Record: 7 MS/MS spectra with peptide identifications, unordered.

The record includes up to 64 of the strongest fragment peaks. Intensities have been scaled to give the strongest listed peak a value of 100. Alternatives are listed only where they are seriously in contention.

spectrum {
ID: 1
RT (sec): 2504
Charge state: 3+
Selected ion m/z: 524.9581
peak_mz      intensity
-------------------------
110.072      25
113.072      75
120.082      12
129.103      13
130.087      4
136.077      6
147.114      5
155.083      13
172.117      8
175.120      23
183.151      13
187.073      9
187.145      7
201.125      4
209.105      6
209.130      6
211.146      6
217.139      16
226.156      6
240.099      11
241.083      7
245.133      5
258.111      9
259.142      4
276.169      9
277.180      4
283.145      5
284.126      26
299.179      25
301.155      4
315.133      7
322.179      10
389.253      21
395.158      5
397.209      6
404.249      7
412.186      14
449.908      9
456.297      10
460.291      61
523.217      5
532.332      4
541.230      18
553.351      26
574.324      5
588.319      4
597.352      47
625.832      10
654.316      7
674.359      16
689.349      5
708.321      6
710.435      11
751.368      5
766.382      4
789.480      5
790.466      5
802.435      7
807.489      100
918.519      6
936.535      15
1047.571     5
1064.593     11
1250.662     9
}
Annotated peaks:
| m/z | ion |
|---|---|
| 175.12 | y_1 +R |
| 276.17 | y_2 +T |
| 389.25 | y_3 +L |
| 460.29 | y_4 +A |
| 597.35 | y_5 +H |
| 299.18 | y_5(2+) |
| 710.44 | y_6 +L |
| 807.49 | y_7 +P |
| 404.25 | y_7(2+) |
| 766.38 | b_7 |
| 259.14 | y_2-NH3 |
| 789.48 | y_7-H2O |
| 790.47 | y_7-NH3 |
| 918.52 | y_8-NH3 |
| 588.32 | y_10-NH3(2+) |
| 209.13 | b_2-H2O |
| 155.08 | int PG |
| 183.15 | int LP-CO |
| 187.07 | int GE |
| 209.11 | int HA |
| 211.15 | int LP |
| 240.10 | int EQ-H2O |
| 258.11 | int EQ |
| 284.13 | int PGE |
| 315.13 | int GEQ |
| 397.21 | int LPGE |
| 412.19 | int PGEQ |
| 532.33 | int PLHAL |
| 110.07 | imm. H |
Ranked matches:
#1 (ac)-ALPGEQQPLHALTR | 0.99
Mods: acetylation on the N-terminus
Monoisotopic mass: 1571.8420 Da
Bonds covered: 7 of 13

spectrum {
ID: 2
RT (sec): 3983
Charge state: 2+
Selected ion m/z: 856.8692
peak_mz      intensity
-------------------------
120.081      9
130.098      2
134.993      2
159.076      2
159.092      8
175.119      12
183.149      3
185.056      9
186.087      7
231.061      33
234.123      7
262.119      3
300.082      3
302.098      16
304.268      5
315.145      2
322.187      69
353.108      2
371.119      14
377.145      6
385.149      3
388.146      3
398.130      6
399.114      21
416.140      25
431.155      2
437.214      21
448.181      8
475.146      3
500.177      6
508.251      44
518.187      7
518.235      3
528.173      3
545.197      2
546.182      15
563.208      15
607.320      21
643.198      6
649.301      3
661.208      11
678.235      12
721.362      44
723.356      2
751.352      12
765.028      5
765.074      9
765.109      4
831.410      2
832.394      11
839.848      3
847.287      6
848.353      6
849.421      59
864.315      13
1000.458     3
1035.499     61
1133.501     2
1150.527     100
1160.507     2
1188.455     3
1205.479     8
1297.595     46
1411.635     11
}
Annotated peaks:
| m/z | ion |
|---|---|
| 175.12 | y_1 +R |
| 322.19 | y_2 +F |
| 437.21 | y_3 +D |
| 508.25 | y_4 +A |
| 607.32 | y_5 +V |
| 721.36 | y_6 +N |
| 849.42 | y_7 +Q |
| 1035.50 | y_8 +W |
| 1150.53 | y_9 +D |
| 1297.60 | y_10 +F |
| 649.30 | y_10(2+) |
| 1411.64 | y_11 +N |
| 231.06 | b_2 +N(deam)D |
| 302.10 | b_3 +A |
| 416.14 | b_4 +N |
| 563.21 | b_5 +F |
| 678.24 | b_6 +D |
| 864.32 | b_7 +W |
| 1205.48 | b_10 +QNV |
| 831.41 | y_7-H2O |
| 832.39 | y_7-NH3 |
| 1133.50 | y_9-NH3 |
| 398.13 | b_4-H2O |
| 399.11 | b_4-NH3 |
| 545.20 | b_5-H2O |
| 546.18 | b_5-NH3 |
| 661.21 | b_6-NH3 |
| 847.29 | b_7-NH3 |
| 1188.46 | b_10-NH3 |
| 388.15 | a_4 |
| 848.35 | precursor-NH3(2+) |
| 186.09 | int AN |
| 234.12 | int NF-CO |
| 262.12 | int NF |
| 315.15 | int WQ |
| 377.15 | int NFD |
| 448.18 | int DANF |
| 120.08 | imm. F |
| 159.09 | imm. W |
Ranked matches:
#1 N(deam)DANFDWQNVADFR | 0.99
Mods: deamidation on N1
Monoisotopic mass: 1711.7227 Da
Bonds covered: 12 of 13

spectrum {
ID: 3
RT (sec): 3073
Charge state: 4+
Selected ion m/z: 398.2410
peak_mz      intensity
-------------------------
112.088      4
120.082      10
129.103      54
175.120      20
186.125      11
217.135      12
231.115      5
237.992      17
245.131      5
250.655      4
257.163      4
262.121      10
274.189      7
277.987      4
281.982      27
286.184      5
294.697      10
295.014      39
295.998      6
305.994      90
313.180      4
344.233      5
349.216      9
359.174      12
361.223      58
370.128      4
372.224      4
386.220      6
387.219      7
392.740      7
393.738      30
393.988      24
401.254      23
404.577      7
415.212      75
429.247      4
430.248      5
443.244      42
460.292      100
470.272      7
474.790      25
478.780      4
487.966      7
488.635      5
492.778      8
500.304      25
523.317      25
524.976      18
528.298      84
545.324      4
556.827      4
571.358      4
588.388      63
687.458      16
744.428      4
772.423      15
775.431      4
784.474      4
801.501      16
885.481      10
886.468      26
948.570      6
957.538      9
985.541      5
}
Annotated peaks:
| m/z | ion |
|---|---|
| 175.12 | y_1 +R |
| 274.19 | y_2 +V |
| 361.22 | y_3 +S |
| 460.29 | y_4 +V |
| 588.39 | y_5 +K |
| 294.70 | y_5(2+) |
| 687.46 | y_6 +V |
| 344.23 | y_6(2+) |
| 801.50 | y_7 +N |
| 401.25 | y_7(2+) |
| 948.57 | y_8 +F |
| 474.79 | y_8(2+) |
| 523.32 | y_9(2+) +P |
| 349.22 | y_9(3+) |
| 487.97 | y_12(3+) +FRL |
| 545.32 | b_4 |
| 257.16 | y_2-NH3 |
| 571.36 | y_5-NH3 |
| 286.18 | y_5-NH3(2+) |
| 784.47 | y_7-NH3 |
| 392.74 | y_7-NH3(2+) |
| 415.21 | b_3-NH3 |
| 528.30 | b_4-NH3 |
| 313.18 | b_5-NH3(2+) |
| 772.42 | b_6-NH3 |
| 386.22 | b_6-H2O(2+) |
| 885.48 | b_7-H2O |
| 886.47 | b_7-NH3 |
| 443.24 | b_7-H2O(2+) |
| 985.54 | b_8-NH3 |
| 492.78 | b_8-H2O(2+) |
| 556.83 | b_9-H2O(2+) |
| 393.74 | precursor-H2O(4+) |
| 393.99 | precursor-NH3(4+) |
| 217.14 | int PF-CO |
| 245.13 | int PF |
| 262.12 | int FN |
| 359.17 | int PFN |
| 112.09 | imm. R-NH3 |
| 120.08 | imm. F |
Ranked matches:
#1 QFRLPFNVKVSVR | 0.99
Mods: none
Monoisotopic mass: 1588.9202 Da
Bonds covered: 10 of 12

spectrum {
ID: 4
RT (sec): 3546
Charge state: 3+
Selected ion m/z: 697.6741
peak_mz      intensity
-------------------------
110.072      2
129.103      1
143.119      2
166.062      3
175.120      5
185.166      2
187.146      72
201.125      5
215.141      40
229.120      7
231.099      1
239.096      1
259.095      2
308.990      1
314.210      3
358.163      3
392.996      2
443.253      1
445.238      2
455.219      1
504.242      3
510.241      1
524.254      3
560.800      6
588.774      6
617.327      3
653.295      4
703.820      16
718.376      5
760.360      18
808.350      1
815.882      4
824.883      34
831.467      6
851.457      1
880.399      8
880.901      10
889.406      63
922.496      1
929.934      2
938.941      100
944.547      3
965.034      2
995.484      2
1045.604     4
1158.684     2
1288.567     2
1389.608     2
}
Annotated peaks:
| m/z | ion |
|---|---|
| 175.12 | y_1 +R |
| 524.25 | y_7(2+) |
| 588.77 | y_8(2+) +E |
| 653.30 | y_9(2+) +E |
| 703.82 | y_10(2+) +T |
| 760.36 | y_11(2+) +I |
| 824.88 | y_12(2+) +E |
| 889.41 | y_13(2+) +E |
| 938.94 | y_14(2+) +V |
| 995.48 | y_15(2+) +L |
| 215.14 | b_2 +TL |
| 314.21 | b_3 +V |
| 443.25 | b_4 +E |
| 445.24 | y_3-NH3 |
| 1288.57 | y_9-NH3 |
| 1389.61 | y_10-NH3 |
| 815.88 | y_12-H2O(2+) |
| 880.40 | y_13-H2O(2+) |
| 929.93 | y_14-H2O(2+) |
| 187.15 | a_2 |
| 201.13 | int VE-CO |
| 229.12 | int VE |
| 231.10 | int TE |
| 259.10 | int EE |
| 358.16 | int VEE |
| 880.90 | y_13-H2O(2+) 13C |
Ranked matches:
#1 TLVEEITEEQYYMMRR | 0.99
Mods: none
Monoisotopic mass: 2089.9813 Da
Bonds covered: 10 of 15

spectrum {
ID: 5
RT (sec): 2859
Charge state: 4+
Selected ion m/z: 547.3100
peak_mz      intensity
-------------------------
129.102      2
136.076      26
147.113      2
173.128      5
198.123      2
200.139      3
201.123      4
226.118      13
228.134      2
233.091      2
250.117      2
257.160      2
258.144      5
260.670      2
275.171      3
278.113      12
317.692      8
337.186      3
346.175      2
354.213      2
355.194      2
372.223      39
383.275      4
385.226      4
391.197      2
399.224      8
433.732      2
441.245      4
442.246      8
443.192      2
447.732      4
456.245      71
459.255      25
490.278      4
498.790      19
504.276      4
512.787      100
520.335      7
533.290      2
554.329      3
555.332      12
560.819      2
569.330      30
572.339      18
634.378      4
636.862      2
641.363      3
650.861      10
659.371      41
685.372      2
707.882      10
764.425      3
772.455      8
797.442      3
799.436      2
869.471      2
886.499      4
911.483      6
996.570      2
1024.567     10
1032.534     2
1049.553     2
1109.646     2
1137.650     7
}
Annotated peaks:
| m/z | ion |
|---|---|
| 147.11 | y_1 +K |
| 275.17 | y_2 +Q |
| 372.22 | y_3 +P |
| 459.26 | y_4 +S |
| 572.34 | y_5 +L |
| 659.37 | y_6 +S |
| 772.46 | y_7 +L |
| 886.50 | y_8 +N |
| 1049.55 | y_9 +Y |
| 383.28 | b_3 +RLI |
| 520.34 | b_4 +H |
| 260.67 | b_4(2+) |
| 634.38 | b_5 +N |
| 317.69 | b_5(2+) |
| 797.44 | b_6 +Y |
| 399.22 | b_6(2+) |
| 911.48 | b_7 +N |
| 456.25 | b_7(2+) |
| 1024.57 | b_8 +L |
| 512.79 | b_8(2+) |
| 1137.65 | b_9 +I |
| 569.33 | b_9(2+) |
| 650.86 | b_10(2+) +Y |
| 707.88 | b_11(2+) +N |
| 764.43 | b_12(2+) +L |
| 129.10 | y_1-H2O |
| 257.16 | y_2-H2O |
| 258.14 | y_2-NH3 |
| 354.21 | y_3-H2O |
| 355.19 | y_3-NH3 |
| 441.25 | y_4-H2O |
| 554.33 | y_5-H2O |
| 641.36 | y_6-H2O |
| 869.47 | y_8-NH3 |
| 1032.53 | y_9-NH3 |
| 447.73 | b_7-NH3(2+) |
| 504.28 | b_8-NH3(2+) |
| 560.82 | b_9-NH3(2+) |
| 996.57 | a_8 |
| 173.13 | int LS-CO |
| 198.12 | int PQ-CO |
| 200.14 | int NL-CO |
| 201.12 | int LS |
| 226.12 | int PQ |
| 228.13 | int NL |
| 250.12 | int NY-CO |
| 278.11 | int NY |
| 391.20 | int YNL |
| 136.08 | imm. Y |
Ranked matches:
#1 RLIHNYNLIYNLSLSPQK | 0.99
Mods: none
Monoisotopic mass: 2185.2008 Da
Bonds covered: 15 of 17

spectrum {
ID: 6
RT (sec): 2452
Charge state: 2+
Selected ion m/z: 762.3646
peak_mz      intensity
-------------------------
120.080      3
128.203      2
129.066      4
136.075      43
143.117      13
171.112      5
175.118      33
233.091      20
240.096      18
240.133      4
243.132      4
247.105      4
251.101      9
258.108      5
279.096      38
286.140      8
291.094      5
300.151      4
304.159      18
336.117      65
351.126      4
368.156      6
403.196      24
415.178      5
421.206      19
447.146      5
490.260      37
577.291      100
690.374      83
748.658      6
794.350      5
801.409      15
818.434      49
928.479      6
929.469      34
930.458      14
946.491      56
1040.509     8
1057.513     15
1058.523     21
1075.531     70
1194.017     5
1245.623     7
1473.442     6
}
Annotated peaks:
| m/z | ion |
|---|---|
| 175.12 | y_1 +R |
| 304.16 | y_2 +E |
| 490.26 | y_4 +SV |
| 577.29 | y_5 +S |
| 690.37 | y_6 +L |
| 818.43 | y_7 +Q |
| 946.49 | y_8 +Q |
| 1075.53 | y_9 +Q(deam) |
| 279.10 | b_2 +YD |
| 336.12 | b_3 +G |
| 801.41 | y_7-NH3 |
| 928.48 | y_8-H2O |
| 929.47 | y_8-NH3 |
| 1057.51 | y_9-H2O |
| 251.10 | a_2 |
| 143.12 | int GL-CO |
| 171.11 | int GL |
| 243.13 | int LQ(deam) |
| 258.11 | int Q(deam)Q |
| 286.14 | int DGL |
| 415.18 | int DGLQ(deam) |
| 136.08 | imm. Y |
Ranked matches:
#1 YDGLQ(deam)QQLSSVER | 0.99
Mods: deamidation on Q5
Monoisotopic mass: 1522.7264 Da
Bonds covered: 10 of 12

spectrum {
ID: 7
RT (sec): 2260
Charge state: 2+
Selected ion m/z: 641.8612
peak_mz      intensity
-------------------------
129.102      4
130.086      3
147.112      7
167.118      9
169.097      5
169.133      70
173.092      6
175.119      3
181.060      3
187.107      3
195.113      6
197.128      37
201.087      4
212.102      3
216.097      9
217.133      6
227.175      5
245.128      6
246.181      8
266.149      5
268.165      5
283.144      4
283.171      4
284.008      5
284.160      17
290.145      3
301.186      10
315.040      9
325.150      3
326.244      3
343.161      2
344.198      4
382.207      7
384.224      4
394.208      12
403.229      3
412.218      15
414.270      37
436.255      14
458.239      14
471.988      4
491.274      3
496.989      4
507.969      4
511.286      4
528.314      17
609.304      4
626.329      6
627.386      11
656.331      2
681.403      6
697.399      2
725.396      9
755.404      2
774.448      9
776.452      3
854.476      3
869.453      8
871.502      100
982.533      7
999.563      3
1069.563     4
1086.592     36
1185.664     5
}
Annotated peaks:
| m/z | ion |
|---|---|
| 147.11 | y_1 +K |
| 246.18 | y_2 +V |
| 414.27 | y_4 +PA |
| 528.31 | y_5 +N |
| 627.39 | y_6 +V |
| 774.45 | y_7 +F |
| 871.50 | y_8 +P |
| 436.26 | y_8(2+) |
| 999.56 | y_9 +Q |
| 1086.59 | y_10 +S |
| 1185.66 | y_11 +V |
| 197.13 | b_2 +PV |
| 284.16 | b_3 +S |
| 412.22 | b_4 +Q |
| 755.40 | b_7 +PFV |
| 869.45 | b_8 +N |
| 129.10 | y_1-H2O |
| 130.09 | y_1-NH3 |
| 511.29 | y_5-NH3 |
| 854.48 | y_8-NH3 |
| 982.53 | y_9-NH3 |
| 1069.56 | y_10-NH3 |
| 266.15 | b_3-H2O |
| 394.21 | b_4-H2O |
| 169.13 | a_2 |
| 384.22 | a_4 |
| 169.10 | int PA |
| 187.11 | int VS |
| 212.10 | int NP |
| 216.10 | int SQ |
| 217.13 | int PF-CO |
| 245.13 | int PF |
| 268.17 | int PAV |
| 344.20 | int PFV |
| 382.21 | int VNPA |
| 458.24 | int PFVN |
| 626.33 | int PFVNPA |
Ranked matches:
#1 PVSQPFVNPAVK | 0.99
Mods: none
Monoisotopic mass: 1281.7081 Da
Bonds covered: 10 of 11

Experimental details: This one is from Homo sapiens. Cleavage enzyme: trypsin. Fragmented using HCD.